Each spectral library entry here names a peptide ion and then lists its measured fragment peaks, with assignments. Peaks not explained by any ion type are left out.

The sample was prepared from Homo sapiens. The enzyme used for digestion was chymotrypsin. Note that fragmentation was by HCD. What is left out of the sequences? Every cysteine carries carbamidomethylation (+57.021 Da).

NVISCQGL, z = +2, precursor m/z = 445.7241
101.071	74 <imm Q>
132.102	334 <y1>
133.043	83 <imm C(cam)>
173.129	56 <internal IS-CO>
186.124	1000 <a2>
189.124	279 <y2>
201.124	72 <internal IS>
214.119	548 <b2>
248.071	159 <internal SC>
289.097	142 <internal CQ>
299.172	103 <y3-H2O>
300.156	53 <y3-NH3>
317.183	69 <y3>
327.204	250 <b3>
346.119	40 <internal CQG>
376.130	76 <internal SCQ>
414.236	98 <b4>
433.151	64 <internal SCQG>
460.187	106 <y4-NH3>
477.214	40 <y4>
489.214	39 <internal ISCQ>
546.235	57 <y5-H2O>
Estimated probability: 0.99

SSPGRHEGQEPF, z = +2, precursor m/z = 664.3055
147.077	72 <a2>
166.087	99 <y1>
175.072	57 <b2>
263.140	1000 <y2>
267.110	32 <internal HE>
374.172	31 <y3-H2O>
468.719	100 <b9++>
485.248	49 <b5>
524.236	48 <b10-H2O++>
533.241	297 <b10++>
568.269	62 <y10-H2O++>
577.275	405 <y10++>
581.767	99 <b11++>
620.791	38 <y11++>
622.307	63 <b6>
655.302	78 <p-H2O++>
751.350	104 <b7>
808.372	45 <b8>
908.435	42 <a9>
936.430	186 <b9>
1037.478	214 <a10>
1047.462	38 <b10-H2O>
1048.452	44 <b10-NH3>
1056.489	33 <y9>
1065.473	723 <b10>
1153.541	108 <y10>
Estimated probability: 0.99

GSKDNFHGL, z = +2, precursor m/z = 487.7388
110.072	1000 <imm H>
171.113	778 <y2-H2O>
326.183	543 <y3>
393.681	377 <b7++>
415.713	444 <y7++>
422.192	260 <b8++>
459.224	396 <y8++>
649.296	274 <b6>
702.322	874 <y6>
830.417	240 <y7>
Estimated probability: 0.99